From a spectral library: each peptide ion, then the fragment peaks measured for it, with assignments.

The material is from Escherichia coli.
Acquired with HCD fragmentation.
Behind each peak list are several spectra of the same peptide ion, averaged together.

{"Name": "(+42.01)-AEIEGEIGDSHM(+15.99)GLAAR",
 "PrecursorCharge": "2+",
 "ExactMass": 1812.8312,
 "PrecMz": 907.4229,
 "moz": [100.821, 129.102, 136.076, 175.119, 178.054, 215.102, 225.088, 243.098, 243.134, 246.157, 298.102, 300.156, 317.193, 328.187, 338.171, 356.182, 429.191, 467.213, 485.224, 487.299, 515.739, 524.234, 540.281, 542.245, 570.339, 572.283, 633.314, 634.335, 643.295, 653.277, 665.315, 671.287, 697.833, 720.830, 729.837, 754.367, 771.395, 786.378, 794.427, 858.424, 866.419, 875.423, 889.433, 898.418, 909.449, 966.474, 973.448, 1030.473, 1079.555, 1143.555, 1265.617, 1272.596, 1329.627, 1394.656, 1458.660],
 "ab": [7, 7, 11, 24, 7, 16, 59, 65, 14, 13, 7, 14, 21, 9, 19, 41, 53, 18, 28, 22, 8, 19, 6, 18, 5, 17, 12, 17, 10, 19, 29, 49, 8, 9, 20, 8, 14, 22, 14, 34, 40, 58, 30, 100, 7, 40, 15, 90, 16, 38, 17, 10, 30, 11, 19],
 "ann": ["", "", "", "y1", "", "a2", "b2-H2O", "b2", "internal EI", "y2", "", "internal IEG", "y3", "a3", "b3-H2O", "b3", "internal EIEG", "b4-H2O", "b4", "y5", "y10(2+)", "b5-H2O", "y11-CH4SO(2+)", "b5", "y6-CH4SO", "y11(2+)", "y13-CH4SO(2+)", "y6", "a6", "b6-H2O", "y13(2+)", "b6", "y14-CH4SO(2+)", "y14-H2O(2+)", "y14(2+)", "y7-NH3", "y7", "y15(2+)", "y8-CH4SO", "y8", "", "prec-CH4SO(2+)", "", "prec-H2O(2+)", "y9-CH4SO", "y10-CH4SO", "y9", "y10", "y11-CH4SO", "y11", "y13-CH4SO", "y12", "y13", "y14-CH4SO", "y14"]}
ID confidence: 99%

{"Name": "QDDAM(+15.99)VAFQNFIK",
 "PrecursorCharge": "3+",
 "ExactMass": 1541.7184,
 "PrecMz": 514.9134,
 "moz": [101.071, 102.055, 110.072, 120.081, 129.103, 130.086, 134.994, 136.076, 143.118, 147.113, 171.113, 175.119, 187.144, 197.055, 197.129, 215.139, 221.128, 227.066, 229.118, 233.166, 234.146, 242.150, 244.094, 249.124, 276.167, 279.134, 302.099, 303.421, 310.211, 315.167, 316.128, 341.112, 342.094, 343.161, 344.124, 357.176, 359.119, 385.135, 407.262, 407.738, 412.144, 413.131, 430.156, 443.192, 468.174, 521.308, 533.197, 544.171, 548.294, 559.331, 613.328, 615.344, 616.354, 642.247, 643.239, 649.360, 650.355, 689.368, 720.376, 731.437, 754.861, 755.381, 763.907, 764.417, 765.395, 796.435, 814.463, 867.474, 867.904, 869.469, 876.492, 878.482, 904.489, 905.419, 915.507, 919.490, 922.506, 930.520, 931.034, 931.528, 958.542, 960.518, 966.541, 976.529, 988.534, 989.039, 1017.555, 1018.476, 1024.556, 1060.562, 1073.589, 1074.601, 1076.600, 1097.574, 1101.574, 1168.600, 1261.672, 1283.661, 1284.638, 1358.756],
 "ab": [20, 12, 13, 53, 26, 9, 8, 27, 13, 28, 21, 14, 15, 25, 12, 10, 24, 8, 8, 10, 8, 16, 27, 14, 20, 26, 8, 39, 8, 12, 11, 11, 19, 19, 37, 8, 14, 15, 11, 15, 9, 78, 22, 12, 8, 11, 9, 24, 8, 9, 17, 13, 29, 8, 11, 12, 12, 8, 9, 12, 35, 63, 12, 77, 18, 40, 41, 82, 9, 10, 11, 8, 9, 10, 16, 100, 12, 23, 26, 48, 49, 15, 55, 10, 11, 19, 9, 19, 17, 9, 11, 27, 17, 21, 11, 8, 34, 8, 10, 10],
 "ann": ["a1", "", "", "immonium F", "y1-H2O", "y1-NH3", "", "", "", "y1", "", "", "", "", "", "", "", "b2-NH3", "", "", "", "", "b2", "", "", "", "internal DDA", "", "", "", "", "b3-H2O", "b3-NH3", "", "", "", "b3", "", "y3", "", "b4-H2O", "b4-NH3", "b4", "", "", "y4", "", "", "", "", "", "", "", "", "", "y5", "", "", "", "", "", "", "", "", "", "y6", "", "y7", "", "", "", "", "", "", "", "", "", "", "", "", "", "", "y8", "", "", "", "", "", "", "", "", "", "", "", "", "", "", "", "", ""]}
ID confidence: 99%